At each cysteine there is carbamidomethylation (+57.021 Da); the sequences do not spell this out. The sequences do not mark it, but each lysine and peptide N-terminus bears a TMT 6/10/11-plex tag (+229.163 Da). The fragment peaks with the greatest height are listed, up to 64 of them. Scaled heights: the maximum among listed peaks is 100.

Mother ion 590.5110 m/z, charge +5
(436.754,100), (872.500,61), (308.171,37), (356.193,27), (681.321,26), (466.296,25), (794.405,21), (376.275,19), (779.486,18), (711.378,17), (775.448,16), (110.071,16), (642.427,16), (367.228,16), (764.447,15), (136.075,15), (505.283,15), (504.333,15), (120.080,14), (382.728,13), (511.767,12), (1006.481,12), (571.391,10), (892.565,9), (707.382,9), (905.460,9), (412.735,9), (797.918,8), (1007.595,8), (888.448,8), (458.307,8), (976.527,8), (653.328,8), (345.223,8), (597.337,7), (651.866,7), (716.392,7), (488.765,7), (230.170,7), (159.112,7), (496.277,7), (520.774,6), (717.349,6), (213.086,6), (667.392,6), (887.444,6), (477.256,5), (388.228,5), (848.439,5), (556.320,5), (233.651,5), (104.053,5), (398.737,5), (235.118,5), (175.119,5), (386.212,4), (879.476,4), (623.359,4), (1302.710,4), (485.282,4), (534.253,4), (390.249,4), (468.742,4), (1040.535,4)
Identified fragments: 356.193 b4(2+) | 466.296 b2 | 779.486 y7 | 711.378 b4 | 110.071 immonium H | 642.427 y6 | 367.228 b1 | 136.075 immonium Y | 511.767 b7-18(2+) | 571.391 y5 | 892.565 y8 | 707.382 y13-18(2+) | 905.460 y16(2+) | 412.735 b5(2+) | 797.918 y14(2+) | 1007.595 y9 | 458.307 y4 | 345.223 y3 | 597.337 b3 | 651.866 y12(2+) | 716.392 y13(2+) | 230.170 cleaved tag | 520.774 b7(2+) | 477.256 b6(2+) | 848.439 y15(2+) | 233.651 b2(2+) | 104.053 immonium M | 175.119 y1 | 623.359 y11(2+) | 390.249 y7(2+) | 468.742 b6-17(2+) | 1040.535 b7
Suggested sequence: HVMNLESVNTYEGTHDIHALILGR
Confidence: firm, 99%
Modified residues: only the fixed ones; Formula: C126[13C]4H207N36[15N]O39S; Theoretical neutral mass: 2947.5177 Da; Intensity explained: 40%; Cleavages seen: 21 of 23; Species: Felis catus

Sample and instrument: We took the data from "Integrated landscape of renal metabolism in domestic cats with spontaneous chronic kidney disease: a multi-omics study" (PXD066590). Species: Felis catus. Recorded for this sample: material: kidney medulla. Digestion enzyme: trypsin. Spectra were acquired on Orbitrap Fusion Lumos.